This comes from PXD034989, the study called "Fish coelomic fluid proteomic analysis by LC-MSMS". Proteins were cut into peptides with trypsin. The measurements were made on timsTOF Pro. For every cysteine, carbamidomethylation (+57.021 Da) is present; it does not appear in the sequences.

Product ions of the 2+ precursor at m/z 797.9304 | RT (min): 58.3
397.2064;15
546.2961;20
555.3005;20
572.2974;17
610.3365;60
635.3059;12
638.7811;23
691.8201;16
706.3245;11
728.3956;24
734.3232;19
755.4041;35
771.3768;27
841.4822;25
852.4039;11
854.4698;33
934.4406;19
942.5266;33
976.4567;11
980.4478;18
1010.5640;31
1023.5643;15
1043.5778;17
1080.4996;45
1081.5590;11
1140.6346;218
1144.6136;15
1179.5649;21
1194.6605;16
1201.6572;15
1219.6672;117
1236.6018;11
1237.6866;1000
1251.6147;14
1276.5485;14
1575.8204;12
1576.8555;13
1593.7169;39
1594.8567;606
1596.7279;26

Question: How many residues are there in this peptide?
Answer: Length: 14 residues.

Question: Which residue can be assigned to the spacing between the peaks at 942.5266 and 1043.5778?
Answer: The gap is 101.0512, which matches threonine (T), residue mass 101.0477.

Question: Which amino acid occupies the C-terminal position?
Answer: Residue: lysine (K).

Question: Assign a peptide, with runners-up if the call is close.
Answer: [Gln->pyro-Glu]-QFVPPTTLRPAQEK [0.99]

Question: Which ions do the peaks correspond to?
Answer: y5 572.2974; y6 728.3956; y7 841.4822; y8 942.5266; y9 1043.5778; y10 1140.6346; y11 1237.6866; b9 1023.5643; y11-H2O 1219.6672; y11-H2O 2+ 610.3365; b6-H2O 635.3059; p 1594.8567; int PPTT 397.2064

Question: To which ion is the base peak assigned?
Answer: Ion: y11. m/z: 1237.6866. Corresponds to the last 11 residues (PPTTLRPAQEK), charge 1+.